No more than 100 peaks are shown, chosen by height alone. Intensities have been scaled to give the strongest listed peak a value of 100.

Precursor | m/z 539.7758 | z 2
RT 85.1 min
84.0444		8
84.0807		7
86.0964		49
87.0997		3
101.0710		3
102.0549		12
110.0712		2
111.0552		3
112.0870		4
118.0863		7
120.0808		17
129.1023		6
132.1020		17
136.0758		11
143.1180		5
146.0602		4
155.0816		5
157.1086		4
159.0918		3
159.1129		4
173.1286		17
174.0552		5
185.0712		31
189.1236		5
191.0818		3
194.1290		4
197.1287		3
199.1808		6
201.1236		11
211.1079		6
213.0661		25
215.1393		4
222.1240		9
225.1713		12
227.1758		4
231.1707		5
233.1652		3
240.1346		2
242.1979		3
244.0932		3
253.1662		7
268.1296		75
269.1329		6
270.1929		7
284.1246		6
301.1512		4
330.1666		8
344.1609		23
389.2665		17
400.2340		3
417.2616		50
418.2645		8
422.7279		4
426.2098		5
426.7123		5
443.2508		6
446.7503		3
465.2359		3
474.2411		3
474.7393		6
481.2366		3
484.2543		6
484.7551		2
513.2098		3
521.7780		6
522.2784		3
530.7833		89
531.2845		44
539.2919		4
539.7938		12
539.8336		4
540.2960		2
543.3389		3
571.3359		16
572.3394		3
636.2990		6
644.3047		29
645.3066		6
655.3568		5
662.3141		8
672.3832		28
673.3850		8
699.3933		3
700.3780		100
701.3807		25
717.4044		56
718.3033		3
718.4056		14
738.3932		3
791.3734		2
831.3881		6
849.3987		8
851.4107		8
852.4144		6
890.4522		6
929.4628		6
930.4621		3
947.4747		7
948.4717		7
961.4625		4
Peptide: SLEIFQNEV - confident, 98%
Theoretical neutral mass: 1077.5342 Da | Precursor mass error: +2.6 ppm | Bonds covered: 4 of 8 | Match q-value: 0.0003 | Protein: Endoplasmic reticulum resident protein 44 (ERP44, Q9BS26) | Location: 275-283 | Species: Homo sapiens | Order not shown by the fragments: S1-L2, F5-E8
Peak labels:
m/z 118.0863: y1
m/z 636.2990: y5
m/z 201.1236: b2
m/z 330.1666: b3
m/z 443.2508: b4
m/z 961.4625: b8
m/z 173.1286: a2
m/z 84.0444: imm E-H2O
m/z 86.0964: imm L/I
m/z 101.0710: imm Q
m/z 102.0549: imm E
m/z 120.0808: imm F
m/z 87.0997: imm L/I 13C

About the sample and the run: In terms of species, the sample is from Homo sapiens. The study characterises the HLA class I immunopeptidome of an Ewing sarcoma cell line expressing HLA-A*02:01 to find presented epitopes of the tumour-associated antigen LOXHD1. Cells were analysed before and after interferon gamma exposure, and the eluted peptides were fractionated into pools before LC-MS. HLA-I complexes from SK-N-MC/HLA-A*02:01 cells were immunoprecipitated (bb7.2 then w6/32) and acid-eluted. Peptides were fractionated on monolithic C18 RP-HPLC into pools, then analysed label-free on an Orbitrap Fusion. Conditions of this sample: run type: fraction series; strain: SK-N-MC expressing HLA-A*02:01; material: cells; health: Ewing sarcoma; treatment: interferon gamma; dose: 100 IU/mL; time: 24 h; extract: HLA class I peptides (bb7.2 immunoprecipitation); fraction: 4. Keep in mind that nobody digested this sample with a protease before measuring it. Spectra were acquired by HCD fragmentation; the instrument was Orbitrap Fusion.